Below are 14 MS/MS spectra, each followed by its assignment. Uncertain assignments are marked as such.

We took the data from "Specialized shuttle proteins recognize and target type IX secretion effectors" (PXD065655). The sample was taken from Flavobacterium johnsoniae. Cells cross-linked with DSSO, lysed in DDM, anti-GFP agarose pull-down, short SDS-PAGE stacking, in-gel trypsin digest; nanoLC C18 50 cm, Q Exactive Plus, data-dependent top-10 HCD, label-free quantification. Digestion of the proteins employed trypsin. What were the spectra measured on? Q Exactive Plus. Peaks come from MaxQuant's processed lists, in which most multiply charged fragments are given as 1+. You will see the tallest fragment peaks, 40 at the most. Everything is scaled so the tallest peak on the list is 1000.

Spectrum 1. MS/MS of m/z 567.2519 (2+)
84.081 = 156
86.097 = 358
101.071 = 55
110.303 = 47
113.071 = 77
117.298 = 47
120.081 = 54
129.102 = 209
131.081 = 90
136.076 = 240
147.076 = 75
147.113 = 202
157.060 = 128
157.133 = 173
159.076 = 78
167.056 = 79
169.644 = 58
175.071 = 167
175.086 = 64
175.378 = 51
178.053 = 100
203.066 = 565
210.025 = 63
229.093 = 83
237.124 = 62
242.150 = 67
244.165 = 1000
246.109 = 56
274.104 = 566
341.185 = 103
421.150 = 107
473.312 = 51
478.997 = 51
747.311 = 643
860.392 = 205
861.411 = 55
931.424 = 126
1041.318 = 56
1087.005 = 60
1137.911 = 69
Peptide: SDAID[Carbamidomethyl]DTDPK - 25% or SDAIDD[Carbamidomethyl]TDPK - 25% or SDAIDDTD[Carbamidomethyl]PK - 25%
The peaks do not settle the modification site.
Ion assignments (top candidate): {"y1": 147.113, "y2": 244.165, "y6": 747.311, "y7": 860.392, "y8": 931.424, "b2": 203.066, "b3": 274.104, "y1-H2O": 129.102, "y3-H2O": 341.185, "a2": 175.071, "a3": 246.109, "imm. K-NH3": 84.081, "imm. L/I": 86.097}

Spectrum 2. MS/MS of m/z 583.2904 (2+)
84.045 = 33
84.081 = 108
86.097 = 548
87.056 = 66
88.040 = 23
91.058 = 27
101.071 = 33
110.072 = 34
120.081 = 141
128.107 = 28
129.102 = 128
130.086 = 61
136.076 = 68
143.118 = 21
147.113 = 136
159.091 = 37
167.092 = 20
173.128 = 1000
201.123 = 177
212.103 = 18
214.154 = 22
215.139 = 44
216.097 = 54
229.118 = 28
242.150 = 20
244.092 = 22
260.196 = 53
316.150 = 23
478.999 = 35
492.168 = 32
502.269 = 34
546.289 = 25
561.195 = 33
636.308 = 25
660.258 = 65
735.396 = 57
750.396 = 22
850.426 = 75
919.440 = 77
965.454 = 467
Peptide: SLDDNFS[Formyl]VIK - 85%
Ion assignments: {"y1": 147.113, "y2": 260.196, "y6": 735.396, "y7": 850.426, "y8": 965.454, "b2": 201.123, "b3": 316.150, "y1-H2O": 129.102, "y1-NH3": 130.086, "a2": 173.128, "internal LD": 229.118, "internal DDNF": 492.168, "imm. K-NH3": 84.081, "imm. L/I": 86.097, "imm. N": 87.056, "imm. D": 88.040, "imm. F": 120.081}

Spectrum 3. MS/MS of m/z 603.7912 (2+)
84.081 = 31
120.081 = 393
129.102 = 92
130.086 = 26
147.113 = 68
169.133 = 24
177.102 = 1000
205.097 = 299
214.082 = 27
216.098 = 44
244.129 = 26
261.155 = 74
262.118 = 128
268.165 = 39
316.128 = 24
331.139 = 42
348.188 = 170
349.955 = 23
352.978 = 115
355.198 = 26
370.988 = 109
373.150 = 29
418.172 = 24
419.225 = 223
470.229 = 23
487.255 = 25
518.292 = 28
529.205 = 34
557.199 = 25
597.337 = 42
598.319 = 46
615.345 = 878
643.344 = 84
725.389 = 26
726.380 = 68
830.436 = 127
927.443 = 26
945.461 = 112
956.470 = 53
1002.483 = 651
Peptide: GFGS[Formyl]SQPVASNK - 80% or GFGSS[Formyl]QPVASNK - 10%
The peaks do not settle the modification site.
Ion assignments (top candidate): {"y1": 147.113, "y2": 261.155, "y3": 348.188, "y4": 419.225, "y5": 518.292, "y6": 615.345, "y8": 830.436, "y9": 945.461, "y10": 1002.483, "b2": 205.097, "b3": 262.118, "y1-H2O": 129.102, "y1-NH3": 130.086, "y2-NH3": 244.129, "y6-H2O": 597.337, "y6-NH3": 598.319, "y7-H2O": 725.389, "y7-NH3": 726.380, "y9-H2O": 927.443, "a2": 177.102, "internal SQ": 216.098, "internal PVA": 268.165, "internal PVAS": 355.198, "imm. K-NH3": 84.081, "imm. F": 120.081}

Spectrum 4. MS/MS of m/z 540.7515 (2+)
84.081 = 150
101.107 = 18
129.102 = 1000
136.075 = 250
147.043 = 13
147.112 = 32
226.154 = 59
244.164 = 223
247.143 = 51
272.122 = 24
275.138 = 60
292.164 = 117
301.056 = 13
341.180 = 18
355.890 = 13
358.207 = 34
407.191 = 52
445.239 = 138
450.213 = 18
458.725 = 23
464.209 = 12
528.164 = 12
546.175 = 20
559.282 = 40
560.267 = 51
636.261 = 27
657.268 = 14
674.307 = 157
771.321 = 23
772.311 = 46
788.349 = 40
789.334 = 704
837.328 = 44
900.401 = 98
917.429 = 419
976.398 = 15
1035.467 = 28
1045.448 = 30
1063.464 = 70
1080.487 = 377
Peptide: YKDNN[Deamidated]SNPK - 80% or YKDN[Deamidated]NSNPK - 20%
The peaks do not settle the modification site.
Ion assignments (top candidate): {"y1": 147.112, "y2": 244.164, "y3": 358.207, "y4": 445.239, "y5": 560.267, "y6": 674.307, "y7": 789.334, "y8": 917.429, "b2": 292.164, "b3": 407.191, "b5": 636.261, "b7": 837.328, "y1-H2O": 129.102, "y2-H2O": 226.154, "y3-NH3": 341.180, "y5-NH3++": 272.122, "y7-H2O": 771.321, "y7-NH3": 772.311, "y8-NH3": 900.401, "y8-H2O++": 450.213, "b2-NH3": 275.138, "precursor": 1080.487, "imm. K-NH3": 84.081, "imm. K": 101.107, "imm. Y": 136.075}

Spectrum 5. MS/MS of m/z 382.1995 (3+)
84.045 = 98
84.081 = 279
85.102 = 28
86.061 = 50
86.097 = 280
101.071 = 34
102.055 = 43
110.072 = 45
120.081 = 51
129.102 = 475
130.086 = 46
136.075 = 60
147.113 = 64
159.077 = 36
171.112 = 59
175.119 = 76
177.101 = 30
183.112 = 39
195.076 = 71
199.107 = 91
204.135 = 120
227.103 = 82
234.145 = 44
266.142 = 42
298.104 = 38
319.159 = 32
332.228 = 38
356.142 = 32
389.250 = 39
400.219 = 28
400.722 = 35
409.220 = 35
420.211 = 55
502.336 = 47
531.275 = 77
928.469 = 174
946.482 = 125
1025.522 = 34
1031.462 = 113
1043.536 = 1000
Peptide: TPEEE[Carbamidomethyl]GLKGK - 35% or TPEE[Carbamidomethyl]EGLKGK - 35% or TPE[Carbamidomethyl]EEGLKGK - 5%
The peaks do not settle the modification site.
Ion assignments (top candidate): {"y1": 147.113, "y2": 204.135, "y3": 332.228, "y5": 502.336, "y7++": 409.220, "y8": 946.482, "y9": 1043.536, "b2": 199.107, "y1-H2O": 129.102, "y1-NH3": 130.086, "y7-H2O++": 400.219, "y8-H2O": 928.469, "y9-H2O": 1025.522, "a2": 171.112, "internal PE": 227.103, "internal PEE": 356.142, "imm. E-H2O": 84.045, "imm. K-NH3": 84.081, "imm. L/I": 86.097, "imm. E": 102.055}

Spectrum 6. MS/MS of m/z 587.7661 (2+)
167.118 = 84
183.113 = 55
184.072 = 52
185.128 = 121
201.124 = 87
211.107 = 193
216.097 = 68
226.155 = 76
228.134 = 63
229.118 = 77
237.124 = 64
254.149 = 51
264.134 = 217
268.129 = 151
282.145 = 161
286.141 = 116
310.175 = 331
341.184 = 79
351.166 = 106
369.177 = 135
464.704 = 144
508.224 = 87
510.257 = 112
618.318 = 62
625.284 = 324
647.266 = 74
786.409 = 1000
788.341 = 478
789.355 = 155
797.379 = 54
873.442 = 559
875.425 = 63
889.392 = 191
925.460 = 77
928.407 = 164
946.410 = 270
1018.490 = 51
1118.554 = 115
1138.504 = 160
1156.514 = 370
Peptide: [Formyl]-LSGTYDAEYK - 75% or LS[Formyl]GTYDAEYK - 15%
The peaks do not settle the modification site.
Ion assignments (top candidate): {"y2": 310.175, "y4": 510.257, "y5": 625.284, "y6": 788.341, "y7": 889.392, "y8": 946.410, "b2": 229.118, "b3": 286.141, "y8-H2O": 928.407, "y8-H2O++": 464.704, "y9-H2O++": 508.224, "b2-H2O": 211.107, "b3-H2O": 268.129, "b4-H2O": 369.177, "b6-H2O": 647.266, "a2": 201.124}

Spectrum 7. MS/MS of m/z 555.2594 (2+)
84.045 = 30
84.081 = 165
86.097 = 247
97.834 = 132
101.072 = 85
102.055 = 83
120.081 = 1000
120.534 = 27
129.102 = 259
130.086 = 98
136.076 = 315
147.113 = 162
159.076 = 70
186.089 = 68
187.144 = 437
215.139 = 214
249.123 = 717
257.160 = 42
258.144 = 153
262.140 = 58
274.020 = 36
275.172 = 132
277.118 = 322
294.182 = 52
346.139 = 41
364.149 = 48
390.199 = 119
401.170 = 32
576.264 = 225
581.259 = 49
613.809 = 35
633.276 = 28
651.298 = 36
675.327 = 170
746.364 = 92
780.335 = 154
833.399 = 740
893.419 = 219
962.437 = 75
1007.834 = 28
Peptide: FESAVE[Carbamidomethyl]DQK - 70%
Ion assignments: {"y1": 147.113, "y2": 275.172, "y3": 390.199, "y4": 576.264, "y5": 675.327, "y6": 746.364, "y7": 833.399, "y8": 962.437, "b2": 277.118, "b3": 364.149, "y1-H2O": 129.102, "y1-NH3": 130.086, "y2-H2O": 257.160, "y2-NH3": 258.144, "b3-H2O": 346.139, "a2": 249.123, "internal SA": 159.076, "imm. E-H2O": 84.045, "imm. K-NH3": 84.081, "imm. Q": 101.072, "imm. E": 102.055, "imm. F": 120.081}

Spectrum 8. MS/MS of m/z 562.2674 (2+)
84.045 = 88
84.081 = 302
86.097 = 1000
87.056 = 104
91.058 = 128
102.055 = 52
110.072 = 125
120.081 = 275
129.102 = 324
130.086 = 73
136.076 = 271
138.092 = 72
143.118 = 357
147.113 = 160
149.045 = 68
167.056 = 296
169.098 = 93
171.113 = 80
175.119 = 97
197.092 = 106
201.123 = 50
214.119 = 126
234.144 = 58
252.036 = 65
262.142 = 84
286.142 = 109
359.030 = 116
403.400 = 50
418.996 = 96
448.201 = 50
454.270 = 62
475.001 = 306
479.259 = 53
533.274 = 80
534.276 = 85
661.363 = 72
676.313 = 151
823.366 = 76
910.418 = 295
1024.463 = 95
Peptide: VNSFDLADS[Formyl]K - 85%
Ion assignments: {"y1": 147.113, "y2": 262.142, "y4": 448.201, "y6": 676.313, "y8": 910.418, "y9": 1024.463, "b2": 214.119, "y1-H2O": 129.102, "y1-NH3": 130.086, "b2-NH3": 197.092, "imm. K-NH3": 84.081, "imm. L/I": 86.097, "imm. N": 87.056, "imm. F": 120.081}

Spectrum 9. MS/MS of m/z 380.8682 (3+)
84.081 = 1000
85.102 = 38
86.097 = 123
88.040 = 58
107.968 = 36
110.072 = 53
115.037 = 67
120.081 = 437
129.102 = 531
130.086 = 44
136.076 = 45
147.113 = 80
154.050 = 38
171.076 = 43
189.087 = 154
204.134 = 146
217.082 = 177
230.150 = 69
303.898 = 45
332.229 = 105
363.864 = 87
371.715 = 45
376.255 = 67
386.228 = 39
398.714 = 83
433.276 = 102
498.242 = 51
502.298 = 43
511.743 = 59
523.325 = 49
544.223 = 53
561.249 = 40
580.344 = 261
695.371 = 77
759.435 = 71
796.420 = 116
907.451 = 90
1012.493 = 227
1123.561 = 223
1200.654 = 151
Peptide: KSETDFTK[Carbamidomethyl]K - 70% or KSETDFTKK[Carbamidomethyl] - 5%
The peaks do not settle the modification site.
Ion assignments (top candidate): {"y1": 147.113, "y2": 332.229, "y3": 433.276, "y4": 580.344, "y5": 695.371, "y6": 796.420, "y6++": 398.714, "y8": 1012.493, "b5": 561.249, "y1-H2O": 129.102, "y1-NH3": 130.086, "y7-H2O": 907.451, "y8-NH3++": 498.242, "b5-NH3": 544.223, "imm. K-NH3": 84.081, "imm. D": 88.040, "imm. F": 120.081}

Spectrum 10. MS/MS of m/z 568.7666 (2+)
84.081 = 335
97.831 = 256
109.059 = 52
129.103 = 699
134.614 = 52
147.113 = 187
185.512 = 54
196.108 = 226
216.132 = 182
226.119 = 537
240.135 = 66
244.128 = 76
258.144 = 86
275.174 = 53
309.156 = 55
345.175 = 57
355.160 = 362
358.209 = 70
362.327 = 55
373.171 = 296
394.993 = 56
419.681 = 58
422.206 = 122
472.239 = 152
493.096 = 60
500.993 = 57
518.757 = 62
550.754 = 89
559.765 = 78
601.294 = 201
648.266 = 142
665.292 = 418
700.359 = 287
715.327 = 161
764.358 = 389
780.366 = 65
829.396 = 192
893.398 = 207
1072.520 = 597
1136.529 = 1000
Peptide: [Formyl]-SKEVQDM[Oxidation]QK - 90%
Ion assignments: {"y1": 147.113, "y2": 275.174, "y3": 422.206, "y5": 665.292, "y6": 764.358, "y7": 893.398, "b2": 244.128, "b3": 373.171, "b4": 472.239, "b6": 715.327, "y1-H2O": 129.103, "y2-NH3": 258.144, "y3-CH4SO": 358.209, "y5-CH4SO": 601.294, "y5-NH3": 648.266, "y6-CH4SO": 700.359, "b2-H2O": 226.119, "b3-H2O": 355.160, "a2": 216.132, "a3": 345.175, "precursor-H2O++": 559.765, "precursor": 1136.529, "imm. K-NH3": 84.081}

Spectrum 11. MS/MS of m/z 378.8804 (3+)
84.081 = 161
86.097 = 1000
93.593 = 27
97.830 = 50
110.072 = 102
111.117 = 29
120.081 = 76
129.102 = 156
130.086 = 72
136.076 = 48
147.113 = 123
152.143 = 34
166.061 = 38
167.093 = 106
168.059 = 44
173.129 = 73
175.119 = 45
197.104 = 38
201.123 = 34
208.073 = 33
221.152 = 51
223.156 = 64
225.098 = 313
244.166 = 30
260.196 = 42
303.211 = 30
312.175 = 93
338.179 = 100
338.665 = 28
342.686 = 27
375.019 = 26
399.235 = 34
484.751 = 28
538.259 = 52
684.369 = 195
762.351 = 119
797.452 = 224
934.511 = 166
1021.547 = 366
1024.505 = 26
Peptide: ISHLTE[Carbamidomethyl]HLK - 35% or ISHLTEH[Carbamidomethyl]LK - 35%
The peaks do not settle the modification site.
Ion assignments (top candidate): {"y1": 147.113, "y2": 260.196, "y5": 684.369, "y5++": 342.686, "y6": 797.452, "y6++": 399.235, "y7": 934.511, "y7+++": 312.175, "y8": 1021.547, "b2": 201.123, "b3": 338.179, "y1-H2O": 129.102, "y1-NH3": 130.086, "a2": 173.129, "internal SH-CO": 197.104, "internal SH": 225.098, "internal HLTE[Carbamidomethyl]": 538.259, "imm. K-NH3": 84.081, "imm. L/I": 86.097, "imm. H": 110.072}

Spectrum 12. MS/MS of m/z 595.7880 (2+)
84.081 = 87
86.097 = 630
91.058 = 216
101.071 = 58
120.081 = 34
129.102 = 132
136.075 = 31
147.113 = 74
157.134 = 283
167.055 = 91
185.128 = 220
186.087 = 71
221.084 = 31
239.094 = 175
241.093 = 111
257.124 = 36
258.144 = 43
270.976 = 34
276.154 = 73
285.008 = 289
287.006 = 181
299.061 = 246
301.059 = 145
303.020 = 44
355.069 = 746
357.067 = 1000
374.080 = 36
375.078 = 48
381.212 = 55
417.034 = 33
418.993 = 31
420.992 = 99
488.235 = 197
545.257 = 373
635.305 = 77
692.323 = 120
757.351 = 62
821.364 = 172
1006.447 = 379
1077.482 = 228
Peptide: IAGQEFPD[Carbamidomethyl]EK - 55% or IAGQE[Carbamidomethyl]FPDEK - 15%
The peaks do not settle the modification site.
Ion assignments (top candidate): {"y1": 147.113, "y2": 276.154, "y4": 545.257, "y5": 692.323, "y6": 821.364, "y8": 1006.447, "y9": 1077.482, "b2": 185.128, "y1-H2O": 129.102, "y2-H2O": 258.144, "a2": 157.134, "internal AGQ": 257.124, "imm. K-NH3": 84.081, "imm. L/I": 86.097, "imm. Q": 101.071, "imm. F": 120.081}

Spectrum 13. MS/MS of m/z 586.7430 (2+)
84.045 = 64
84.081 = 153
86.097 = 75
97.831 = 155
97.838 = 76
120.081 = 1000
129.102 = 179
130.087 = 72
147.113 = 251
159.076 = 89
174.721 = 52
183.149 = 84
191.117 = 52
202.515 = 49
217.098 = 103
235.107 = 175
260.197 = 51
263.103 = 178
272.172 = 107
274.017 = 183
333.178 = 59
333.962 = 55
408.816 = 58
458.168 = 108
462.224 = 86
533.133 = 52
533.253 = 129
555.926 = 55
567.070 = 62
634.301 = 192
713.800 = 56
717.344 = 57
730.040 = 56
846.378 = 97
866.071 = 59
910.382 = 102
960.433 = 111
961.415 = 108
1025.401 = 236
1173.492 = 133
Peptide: FDEM[Oxidation]TAEE[Carbamidomethyl]K - 70%
Ion assignments: {"y1": 147.113, "y2": 333.178, "y3": 462.224, "y4": 533.253, "y5": 634.301, "y7": 910.382, "y8": 1025.401, "b2": 263.103, "y1-H2O": 129.102, "y1-NH3": 130.087, "y6-CH4SO": 717.344, "y7-CH4SO": 846.378, "y8-CH4SO": 961.415, "a2": 235.107, "imm. E-H2O": 84.045, "imm. K-NH3": 84.081, "imm. F": 120.081}

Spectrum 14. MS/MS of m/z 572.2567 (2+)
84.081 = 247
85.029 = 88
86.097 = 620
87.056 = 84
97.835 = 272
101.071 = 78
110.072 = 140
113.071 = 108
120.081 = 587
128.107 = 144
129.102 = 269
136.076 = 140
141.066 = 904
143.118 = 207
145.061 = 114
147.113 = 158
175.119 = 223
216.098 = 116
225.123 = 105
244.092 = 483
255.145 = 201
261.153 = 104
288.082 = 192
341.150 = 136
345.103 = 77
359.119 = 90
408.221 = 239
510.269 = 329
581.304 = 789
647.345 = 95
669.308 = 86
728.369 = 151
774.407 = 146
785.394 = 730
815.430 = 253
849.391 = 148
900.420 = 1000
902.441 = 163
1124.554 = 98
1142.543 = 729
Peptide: AD[Carbamidomethyl]DGFATAYR - 55% or [Carbamidomethyl]-ADDGFATAYR - 15%
The peaks do not settle the modification site.
Ion assignments (top candidate): {"y1": 175.119, "y4": 510.269, "y5": 581.304, "y6": 728.369, "y7": 785.394, "y8": 900.420, "b2": 244.092, "b3": 359.119, "a2": 216.098, "internal D[Carbamidomethyl]D": 288.082, "internal D[Carbamidomethyl]DG": 345.103, "imm. F": 120.081, "imm. Y": 136.076}